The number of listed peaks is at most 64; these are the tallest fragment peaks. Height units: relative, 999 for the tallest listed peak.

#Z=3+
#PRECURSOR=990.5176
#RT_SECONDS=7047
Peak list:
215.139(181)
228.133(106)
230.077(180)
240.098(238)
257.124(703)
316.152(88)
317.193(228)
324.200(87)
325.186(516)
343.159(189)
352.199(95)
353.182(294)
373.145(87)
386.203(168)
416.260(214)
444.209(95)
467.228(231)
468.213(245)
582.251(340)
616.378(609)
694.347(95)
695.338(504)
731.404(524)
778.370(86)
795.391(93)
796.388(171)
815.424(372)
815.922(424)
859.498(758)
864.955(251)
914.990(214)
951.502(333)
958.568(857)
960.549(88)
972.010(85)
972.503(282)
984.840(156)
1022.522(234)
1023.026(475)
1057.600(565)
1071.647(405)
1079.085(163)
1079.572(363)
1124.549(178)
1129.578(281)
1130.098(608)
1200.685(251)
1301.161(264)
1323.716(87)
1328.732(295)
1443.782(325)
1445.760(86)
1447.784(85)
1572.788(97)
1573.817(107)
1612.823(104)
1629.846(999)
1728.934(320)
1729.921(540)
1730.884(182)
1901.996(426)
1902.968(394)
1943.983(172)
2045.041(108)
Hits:
  QGAIDNLTLTDVVGEDQEIVKDSLVAAR (99%)
PTMs: none | Monoisotopic mass: 2968.5353 Da | Precursor error: -1.5 ppm | Cleavages seen: 17 of 27 | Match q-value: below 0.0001 | Protein: Wall-associated protein (wapA, P11000) | Protein positions: 206-233 | Species: Streptococcus mutans | Precursor neutral mass: 2968.531 Da | Residues whose order the peaks leave open: Q1-A3, I4-L7, D11-V12, G14-E15, S23-L24, A26-R28
Explained peaks: 215.139 (int LT); 228.133 (int NL); 230.077 (int DN); 240.098 (b3-NH3); 257.124 (b3); 316.152 (int TDV); 317.193 (y3); 343.159 (int IDN); 352.199 (b4-H2O); 353.182 (b4-NH3); 416.260 (y4); 444.209 (int DNLT); 467.228 (b5-H2O); 468.213 (b5-NH3); 582.251 (b6-NH3); 616.378 (y6); 694.347 (b7-H2O); 695.338 (b7-NH3); 731.404 (y7); 795.391 (b8-H2O); 796.388 (b8-NH3); 815.424 (y15 2+); 815.922 (y15 2+ isotope); 859.498 (y8); 864.955 (y16 2+); 958.568 (y9); 972.010 (y18 2+); 984.840 (precursor-NH3 3+); 1022.522 (y19 2+); 1023.026 (y19 2+ isotope); 1071.647 (y10); 1079.085 (y20 2+); 1124.549 (b11-H2O); 1129.578 (y21 2+); 1200.685 (y11); 1328.732 (y12); 1443.782 (y13); 1612.823 (y15-NH3); 1629.846 (y15); 1728.934 (y16)

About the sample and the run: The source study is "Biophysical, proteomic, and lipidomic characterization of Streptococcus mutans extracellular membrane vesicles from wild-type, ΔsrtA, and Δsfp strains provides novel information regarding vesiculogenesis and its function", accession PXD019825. The sample originates from Streptococcus mutans serotype C. The digestion used trypsin. Data were collected on Q Exactive HF.